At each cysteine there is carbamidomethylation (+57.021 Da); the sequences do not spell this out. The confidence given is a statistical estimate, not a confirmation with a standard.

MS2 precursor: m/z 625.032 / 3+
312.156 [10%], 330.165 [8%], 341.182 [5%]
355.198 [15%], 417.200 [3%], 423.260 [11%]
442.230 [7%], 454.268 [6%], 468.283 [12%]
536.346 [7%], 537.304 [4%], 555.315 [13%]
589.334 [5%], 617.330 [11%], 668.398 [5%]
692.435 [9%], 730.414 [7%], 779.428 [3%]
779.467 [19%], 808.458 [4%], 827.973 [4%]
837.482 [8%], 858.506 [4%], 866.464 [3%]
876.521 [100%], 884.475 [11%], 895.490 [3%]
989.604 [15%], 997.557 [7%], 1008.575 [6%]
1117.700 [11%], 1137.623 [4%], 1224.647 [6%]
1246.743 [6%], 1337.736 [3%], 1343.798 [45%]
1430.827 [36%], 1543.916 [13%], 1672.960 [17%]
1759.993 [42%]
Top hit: LSELSPEKLPSGVIYIK - near certain
Modifications: none
Chemical formula: C87H145N19O26
Calculated mass: 1872.0608 Da
Explained intensity: 87%
Bond coverage: 13 of 16
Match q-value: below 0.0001
Observed mass: 1872.074 Da
Residues whose order the peaks leave open: G12-V13, Y15-K17
Ions assigned: 423.26 [y(3)], 536.35 [y(4)], 692.44 [y(6)], 779.47 [y(7)], 876.52 [y(8)], 989.60 [y(9)], 1117.70 [y(10)], 1246.74 [y(11)], 1343.80 [y(12)], 1430.83 [y(13)], 1543.92 [y(14)], 1672.96 [y(15)], 1759.99 [y(16)], 330.17 [b(3)], 884.48 [b(8)], 997.56 [b(9)], 1337.74 [b(13)], 858.51 [y(8)-H2O], 827.97 [y(15)-H2O 2+], 312.16 [b(3)-H2O], 866.46 [b(8)-H2O], 341.18 [internal PSGV], 355.20 [internal PEK], 417.20 [internal SELS], 442.23 [internal SPEK], 454.27 [internal PSGVI], 468.28 [internal PEKL], 617.33 [internal PSGVIY]

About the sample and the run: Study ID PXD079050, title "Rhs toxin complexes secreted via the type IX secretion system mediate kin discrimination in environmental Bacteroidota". Origin (species): Chryseobacterium nematophagum. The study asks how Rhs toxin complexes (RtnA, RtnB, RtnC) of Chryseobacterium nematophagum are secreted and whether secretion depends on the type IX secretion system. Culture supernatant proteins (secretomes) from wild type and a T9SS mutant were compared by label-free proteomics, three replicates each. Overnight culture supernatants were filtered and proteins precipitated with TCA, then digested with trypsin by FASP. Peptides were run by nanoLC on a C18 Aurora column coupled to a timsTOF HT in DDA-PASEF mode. Sample conditions: material: culture supernatant (secreted proteins); time: overnight culture; extract: TCA precipitation. Digestion protease: trypsin. Which instrument? timsTOF HT.